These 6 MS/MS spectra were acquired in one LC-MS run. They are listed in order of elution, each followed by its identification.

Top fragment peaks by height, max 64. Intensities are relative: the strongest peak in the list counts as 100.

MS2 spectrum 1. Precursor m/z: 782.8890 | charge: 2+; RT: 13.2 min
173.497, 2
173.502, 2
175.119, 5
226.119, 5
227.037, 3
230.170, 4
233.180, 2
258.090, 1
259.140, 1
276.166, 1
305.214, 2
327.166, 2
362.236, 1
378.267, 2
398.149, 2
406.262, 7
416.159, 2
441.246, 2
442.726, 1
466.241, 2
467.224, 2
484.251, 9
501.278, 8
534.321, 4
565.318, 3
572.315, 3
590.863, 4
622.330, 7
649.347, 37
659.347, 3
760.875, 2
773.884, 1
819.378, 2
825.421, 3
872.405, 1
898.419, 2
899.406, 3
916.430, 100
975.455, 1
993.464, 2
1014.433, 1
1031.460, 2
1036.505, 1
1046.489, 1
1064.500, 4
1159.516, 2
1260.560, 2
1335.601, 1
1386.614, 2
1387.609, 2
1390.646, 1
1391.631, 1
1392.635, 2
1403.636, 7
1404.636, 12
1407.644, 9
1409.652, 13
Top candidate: [+304.2071]-TQDPC[+57.0215]SAPQTR (0.99)
Formula: C57[13C]7H106N18[15N]2O23S | Calculated monoisotopic mass: 1563.7636 Da | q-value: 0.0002
Annotation:
173.497, 2 (?)
173.502, 2 (?)
175.119, 5 (y1)
226.119, 5 (internal-PQ)
227.037, 3 (?)
230.170, 4 (?)
233.180, 2 (?)
258.090, 1 (internal-PC[+57.0215])
259.140, 1 (y2-NH3)
276.166, 1 (y2)
305.214, 2 (cleaved tag)
327.166, 2 (internal-PQT)
362.236, 1 (?)
378.267, 2 (a1)
398.149, 2 (?)
406.262, 7 (b1)
416.159, 2 (internal-PC[+57.0215]SA)
441.246, 2 (?)
442.726, 1 (?)
466.241, 2 (?)
467.224, 2 (?)
484.251, 9 (y4-NH3)
501.278, 8 (y4)
534.321, 4 (b2)
565.318, 3 (?)
572.315, 3 (y5)
590.863, 4 (?)
622.330, 7 (?)
649.347, 37 (b3)
659.347, 3 (y6)
760.875, 2 (?)
773.884, 1 (parent-H2O++)
819.378, 2 (y7)
825.421, 3 (?)
872.405, 1 (?)
898.419, 2 (y8-H2O)
899.406, 3 (y8-NH3)
916.430, 100 (y8)
975.455, 1 (b6-H2O)
993.464, 2 (b6)
1014.433, 1 (y9-NH3)
1031.460, 2 (y9)
1036.505, 1 (a7)
1046.489, 1 (b7-H2O)
1064.500, 4 (b7)
1159.516, 2 (y10)
1260.560, 2 (?)
1335.601, 1 (?)
1386.614, 2 (?)
1387.609, 2 (?)
1390.646, 1 (b10)
1391.631, 1 (?)
1392.635, 2 (?)
1403.636, 7 (?)
1404.636, 12 (?)
1407.644, 9 (?)
1409.652, 13 (?)

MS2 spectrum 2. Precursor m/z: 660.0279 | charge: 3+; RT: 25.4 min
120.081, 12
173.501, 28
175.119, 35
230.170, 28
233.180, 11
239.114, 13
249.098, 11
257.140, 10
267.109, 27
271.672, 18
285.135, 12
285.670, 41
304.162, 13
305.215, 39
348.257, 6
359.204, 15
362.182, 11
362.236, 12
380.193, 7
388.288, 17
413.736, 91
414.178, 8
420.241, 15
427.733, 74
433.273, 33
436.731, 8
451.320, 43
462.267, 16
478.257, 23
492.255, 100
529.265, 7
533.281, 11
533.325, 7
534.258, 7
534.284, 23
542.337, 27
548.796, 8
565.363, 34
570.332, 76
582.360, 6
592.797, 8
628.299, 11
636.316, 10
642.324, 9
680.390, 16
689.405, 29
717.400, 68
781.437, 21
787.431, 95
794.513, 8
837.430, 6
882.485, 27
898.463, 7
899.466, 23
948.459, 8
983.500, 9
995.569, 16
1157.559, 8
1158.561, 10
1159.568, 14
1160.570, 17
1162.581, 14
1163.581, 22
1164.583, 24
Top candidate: [+304.2071]-GAHFHEITTDNK[+304.2071] (0.99)
Formula: C75[13C]14H138N20[15N]4O26 | Calculated monoisotopic mass: 1977.0565 Da | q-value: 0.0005
Annotation:
120.081, 12 (imm(F))
173.501, 28 (?)
175.119, 35 (?)
230.170, 28 (?)
233.180, 11 (?)
239.114, 13 (internal-HE-CO)
249.098, 11 (internal-HE-H2O)
257.140, 10 (internal-HF-CO)
267.109, 27 (internal-HE)
271.672, 18 (?)
285.135, 12 (internal-HF)
285.670, 41 (b3++)
304.162, 13 (?)
305.215, 39 (cleaved tag)
348.257, 6 (?)
359.204, 15 (b4++)
362.182, 11 (internal-HEI-H2O)
362.236, 12 (b1)
380.193, 7 (internal-HEI)
388.288, 17 (?)
413.736, 91 (?)
414.178, 8 (internal-FHE)
420.241, 15 (?)
427.733, 74 (b5++)
433.273, 33 (b2)
436.731, 8 (?)
451.320, 43 (y1)
462.267, 16 (?)
478.257, 23 (?)
492.255, 100 (b6++)
529.265, 7 (?)
533.281, 11 (?)
533.325, 7 (?)
534.258, 7 (?)
534.284, 23 (?)
542.337, 27 (a3)
548.796, 8 (b7++)
565.363, 34 (y2)
570.332, 76 (b3)
582.360, 6 (?)
592.797, 8 (?)
628.299, 11 (?)
636.316, 10 (?)
642.324, 9 (?)
680.390, 16 (y3)
689.405, 29 (a4)
717.400, 68 (b4)
781.437, 21 (y4)
787.431, 95 (?)
794.513, 8 (?)
837.430, 6 (?)
882.485, 27 (y5)
898.463, 7 (?)
899.466, 23 (?)
948.459, 8 (?)
983.500, 9 (b6)
995.569, 16 (y6)
1157.559, 8 (?)
1158.561, 10 (?)
1159.568, 14 (?)
1160.570, 17 (?)
1162.581, 14 (?)
1163.581, 22 (?)
1164.583, 24 (?)

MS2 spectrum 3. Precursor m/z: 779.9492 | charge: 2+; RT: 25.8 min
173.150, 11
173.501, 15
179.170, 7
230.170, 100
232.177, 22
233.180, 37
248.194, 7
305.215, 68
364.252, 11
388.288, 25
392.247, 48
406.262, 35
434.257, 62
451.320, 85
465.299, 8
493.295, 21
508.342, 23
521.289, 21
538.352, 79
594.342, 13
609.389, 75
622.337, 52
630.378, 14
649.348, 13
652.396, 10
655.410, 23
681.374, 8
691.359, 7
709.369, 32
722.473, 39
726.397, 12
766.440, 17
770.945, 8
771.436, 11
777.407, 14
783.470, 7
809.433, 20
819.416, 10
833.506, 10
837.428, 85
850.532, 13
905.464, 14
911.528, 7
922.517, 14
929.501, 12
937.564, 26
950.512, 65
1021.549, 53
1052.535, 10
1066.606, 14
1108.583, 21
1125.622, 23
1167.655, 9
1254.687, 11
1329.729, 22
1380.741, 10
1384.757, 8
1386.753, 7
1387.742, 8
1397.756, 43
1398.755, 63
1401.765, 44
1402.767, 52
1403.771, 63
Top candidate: [+304.2071]-STESQLASK[+304.2071] (0.99)
Formula: C54[13C]14H117N13[15N]4O23 | Calculated monoisotopic mass: 1557.8859 Da | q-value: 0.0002
Annotation:
173.150, 11 (?)
173.501, 15 (?)
179.170, 7 (?)
230.170, 100 (?)
232.177, 22 (?)
233.180, 37 (?)
248.194, 7 (?)
305.215, 68 (cleaved tag)
364.252, 11 (a1)
388.288, 25 (?)
392.247, 48 (b1)
406.262, 35 (?)
434.257, 62 (?)
451.320, 85 (y1)
465.299, 8 (a2)
493.295, 21 (b2)
508.342, 23 (?)
521.289, 21 (?)
538.352, 79 (y2)
594.342, 13 (a3)
609.389, 75 (y3)
622.337, 52 (b3)
630.378, 14 (?)
649.348, 13 (?)
652.396, 10 (?)
655.410, 23 (?)
681.374, 8 (a4)
691.359, 7 (b4-H2O)
709.369, 32 (b4)
722.473, 39 (y4)
726.397, 12 (?)
766.440, 17 (?)
770.945, 8 (parent-H2O++)
771.436, 11 (parent-NH3++)
777.407, 14 (?)
783.470, 7 (?)
809.433, 20 (a5)
819.416, 10 (b5-H2O)
833.506, 10 (y5-NH3)
837.428, 85 (b5)
850.532, 13 (y5)
905.464, 14 (?)
911.528, 7 (?)
922.517, 14 (a6)
929.501, 12 (?)
937.564, 26 (y6)
950.512, 65 (b6)
1021.549, 53 (b7)
1052.535, 10 (?)
1066.606, 14 (y7)
1108.583, 21 (b8)
1125.622, 23 (?)
1167.655, 9 (y8)
1254.687, 11 (?)
1329.729, 22 (?)
1380.741, 10 (?)
1384.757, 8 (?)
1386.753, 7 (?)
1387.742, 8 (?)
1397.756, 43 (?)
1398.755, 63 (?)
1401.765, 44 (?)
1402.767, 52 (?)
1403.771, 63 (?)
Probable second peptide in the scan: [+304.2071]-EPVYNSNK[+304.2071] (2+), giving 630.378 = b3 | 652.396 = y3 | 766.440 = y4 | 929.501 = y5 | 1125.622 = y7

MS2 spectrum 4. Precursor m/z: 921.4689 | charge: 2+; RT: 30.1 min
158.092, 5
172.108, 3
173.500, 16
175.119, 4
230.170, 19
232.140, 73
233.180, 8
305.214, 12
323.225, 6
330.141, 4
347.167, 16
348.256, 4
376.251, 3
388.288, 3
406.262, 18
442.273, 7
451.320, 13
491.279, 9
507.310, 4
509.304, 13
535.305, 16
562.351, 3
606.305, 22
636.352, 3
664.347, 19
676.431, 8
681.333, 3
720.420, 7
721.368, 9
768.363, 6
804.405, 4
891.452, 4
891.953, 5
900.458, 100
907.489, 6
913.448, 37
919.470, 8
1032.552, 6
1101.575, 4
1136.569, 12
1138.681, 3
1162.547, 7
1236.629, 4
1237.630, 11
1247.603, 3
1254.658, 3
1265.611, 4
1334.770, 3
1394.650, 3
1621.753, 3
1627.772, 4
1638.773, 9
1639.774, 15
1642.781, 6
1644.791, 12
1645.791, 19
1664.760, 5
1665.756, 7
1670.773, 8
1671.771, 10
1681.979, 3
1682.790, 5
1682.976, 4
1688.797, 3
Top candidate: [+304.2071]-TEEGPTLSYGRDGR (0.99)
Formula: C71[13C]7H125N21[15N]2O28 | Calculated monoisotopic mass: 1840.9240 Da | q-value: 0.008
Annotation:
158.092, 5 (y1-NH3)
172.108, 3 (?)
173.500, 16 (?)
175.119, 4 (y1)
230.170, 19 (?)
232.140, 73 (y2)
233.180, 8 (?)
305.214, 12 (cleaved tag)
323.225, 6 (?)
330.141, 4 (y3-NH3)
347.167, 16 (y3)
348.256, 4 (?)
376.251, 3 (?)
388.288, 3 (?)
406.262, 18 (b1)
442.273, 7 (?)
451.320, 13 (?)
491.279, 9 (?)
507.310, 4 (a2)
509.304, 13 (?)
535.305, 16 (b2)
562.351, 3 (?)
606.305, 22 (?)
636.352, 3 (a3)
664.347, 19 (b3)
676.431, 8 (?)
681.333, 3 (?)
720.420, 7 (?)
721.368, 9 (b4)
768.363, 6 (?)
804.405, 4 (?)
891.452, 4 (?)
891.953, 5 (?)
900.458, 100 (?)
907.489, 6 (?)
913.448, 37 (?)
919.470, 8 (b6)
1032.552, 6 (b7)
1101.575, 4 (b8-H2O)
1136.569, 12 (?)
1138.681, 3 (?)
1162.547, 7 (?)
1236.629, 4 (?)
1237.630, 11 (?)
1247.603, 3 (?)
1254.658, 3 (?)
1265.611, 4 (?)
1334.770, 3 (?)
1394.650, 3 (?)
1621.753, 3 (?)
1627.772, 4 (?)
1638.773, 9 (?)
1639.774, 15 (?)
1642.781, 6 (?)
1644.791, 12 (?)
1645.791, 19 (?)
1664.760, 5 (?)
1665.756, 7 (?)
1670.773, 8 (?)
1671.771, 10 (?)
1681.979, 3 (?)
1682.790, 5 (?)
1682.976, 4 (?)
1688.797, 3 (?)

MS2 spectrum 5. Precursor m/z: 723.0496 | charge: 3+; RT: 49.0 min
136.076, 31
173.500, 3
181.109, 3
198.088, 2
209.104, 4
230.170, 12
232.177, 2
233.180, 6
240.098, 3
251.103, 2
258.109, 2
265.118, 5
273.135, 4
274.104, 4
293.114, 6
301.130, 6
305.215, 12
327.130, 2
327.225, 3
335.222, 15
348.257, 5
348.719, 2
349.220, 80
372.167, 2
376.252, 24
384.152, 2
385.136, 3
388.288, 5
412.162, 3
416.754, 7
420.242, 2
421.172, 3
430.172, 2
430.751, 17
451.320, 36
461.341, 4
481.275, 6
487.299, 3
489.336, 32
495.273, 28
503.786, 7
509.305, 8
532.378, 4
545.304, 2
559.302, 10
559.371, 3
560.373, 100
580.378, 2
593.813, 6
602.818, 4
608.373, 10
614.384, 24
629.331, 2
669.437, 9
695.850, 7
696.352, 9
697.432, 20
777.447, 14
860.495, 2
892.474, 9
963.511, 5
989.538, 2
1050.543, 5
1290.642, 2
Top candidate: [+304.2071]-AIAHYEQSADYYK[+304.2071] (0.99)
Formula: C87[13C]14H149N19[15N]4O29 | Calculated monoisotopic mass: 2166.1243 Da | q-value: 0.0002
Annotation:
136.076, 31 (imm(Y))
173.500, 3 (?)
181.109, 3 (internal-AH-CO)
198.088, 2 (?)
209.104, 4 (internal-AH)
230.170, 12 (?)
232.177, 2 (?)
233.180, 6 (?)
240.098, 3 (internal-EQ-H2O)
251.103, 2 (?)
258.109, 2 (internal-EQ)
265.118, 5 (internal-YE-CO)
273.135, 4 (internal-HY-CO)
274.104, 4 (internal-SAD)
293.114, 6 (internal-YE)
301.130, 6 (internal-HY)
305.215, 12 (cleaved tag)
327.130, 2 (?)
327.225, 3 (?)
335.222, 15 (?)
348.257, 5 (a1)
348.719, 2 (?)
349.220, 80 (b4++)
372.167, 2 (internal-AHY)
376.252, 24 (b1)
384.152, 2 (?)
385.136, 3 (?)
388.288, 5 (?)
412.162, 3 (internal-HYE-H2O)
416.754, 7 (?)
420.242, 2 (?)
421.172, 3 (internal-YEQ)
430.172, 2 (internal-HYE)
430.751, 17 (b5++)
451.320, 36 (y1)
461.341, 4 (a2)
481.275, 6 (?)
487.299, 3 (?)
489.336, 32 (b2)
495.273, 28 (b6++)
503.786, 7 (?)
509.305, 8 (?)
532.378, 4 (a3)
545.304, 2 (?)
559.302, 10 (b7++)
559.371, 3 (?)
560.373, 100 (b3)
580.378, 2 (?)
593.813, 6 (b8-H2O++)
602.818, 4 (b8++)
608.373, 10 (?)
614.384, 24 (y2)
629.331, 2 (b9-H2O++)
669.437, 9 (a4)
695.850, 7 (b10++)
696.352, 9 (b10++ isotope)
697.432, 20 (b4)
777.447, 14 (y3)
860.495, 2 (b5)
892.474, 9 (y4)
963.511, 5 (y5)
989.538, 2 (b6)
1050.543, 5 (y6)
1290.642, 2 (?)

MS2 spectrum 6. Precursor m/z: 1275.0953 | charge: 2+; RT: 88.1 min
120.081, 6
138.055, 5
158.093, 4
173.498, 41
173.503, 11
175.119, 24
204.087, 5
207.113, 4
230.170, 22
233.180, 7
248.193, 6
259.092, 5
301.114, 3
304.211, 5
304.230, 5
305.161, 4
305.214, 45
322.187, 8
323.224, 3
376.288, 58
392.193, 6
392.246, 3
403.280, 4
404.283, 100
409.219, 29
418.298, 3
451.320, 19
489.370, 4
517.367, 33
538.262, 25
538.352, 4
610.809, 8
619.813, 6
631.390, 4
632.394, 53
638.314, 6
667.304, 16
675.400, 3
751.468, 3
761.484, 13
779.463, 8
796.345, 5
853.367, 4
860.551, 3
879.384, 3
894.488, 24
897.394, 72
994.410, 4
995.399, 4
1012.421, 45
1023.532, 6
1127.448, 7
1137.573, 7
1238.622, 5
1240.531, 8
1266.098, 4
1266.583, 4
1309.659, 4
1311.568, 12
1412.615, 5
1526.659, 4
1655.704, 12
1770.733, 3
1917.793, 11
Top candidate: [+304.2071]-VIDFDENTALDDTEEESFR (0.99)
Formula: C103[13C]7H166N24[15N]2O43 | Calculated monoisotopic mass: 2548.1778 Da | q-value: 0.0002
Annotation:
120.081, 6 (imm(F))
138.055, 5 (?)
158.093, 4 (y1-NH3)
173.498, 41 (?)
173.503, 11 (?)
175.119, 24 (y1)
204.087, 5 (?)
207.113, 4 (?)
230.170, 22 (?)
233.180, 7 (?)
248.193, 6 (?)
259.092, 5 (internal-EE)
301.114, 3 (?)
304.211, 5 (?)
304.230, 5 (?)
305.161, 4 (y2-NH3)
305.214, 45 (cleaved tag)
322.187, 8 (y2)
323.224, 3 (?)
376.288, 58 (a1)
392.193, 6 (y3-NH3)
392.246, 3 (?)
403.280, 4 (?)
404.283, 100 (b1)
409.219, 29 (y3)
418.298, 3 (?)
451.320, 19 (?)
489.370, 4 (a2)
517.367, 33 (b2)
538.262, 25 (y4)
538.352, 4 (?)
610.809, 8 (?)
619.813, 6 (?)
631.390, 4 (?)
632.394, 53 (b3)
638.314, 6 (?)
667.304, 16 (y5)
675.400, 3 (?)
751.468, 3 (a4)
761.484, 13 (?)
779.463, 8 (b4)
796.345, 5 (y6)
853.367, 4 (?)
860.551, 3 (?)
879.384, 3 (y7-H2O)
894.488, 24 (b5)
897.394, 72 (y7)
994.410, 4 (y8-H2O)
995.399, 4 (y8-NH3)
1012.421, 45 (y8)
1023.532, 6 (b6)
1127.448, 7 (y9)
1137.573, 7 (b7)
1238.622, 5 (b8)
1240.531, 8 (y10)
1266.098, 4 (parent-H2O++)
1266.583, 4 (parent-NH3++)
1309.659, 4 (b9)
1311.568, 12 (y11)
1412.615, 5 (y12)
1526.659, 4 (y13)
1655.704, 12 (y14)
1770.733, 3 (y15)
1917.793, 11 (y16)

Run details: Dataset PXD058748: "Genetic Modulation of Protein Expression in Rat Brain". Derived from Rattus norvegicus. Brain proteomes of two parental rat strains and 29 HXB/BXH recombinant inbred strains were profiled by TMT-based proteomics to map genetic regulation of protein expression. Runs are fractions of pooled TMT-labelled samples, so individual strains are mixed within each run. Experimental condition: material: whole brain. The proteins were cleaved with trypsin. Fragmentation was carried out by HCD, with Orbitrap Fusion as the instrument.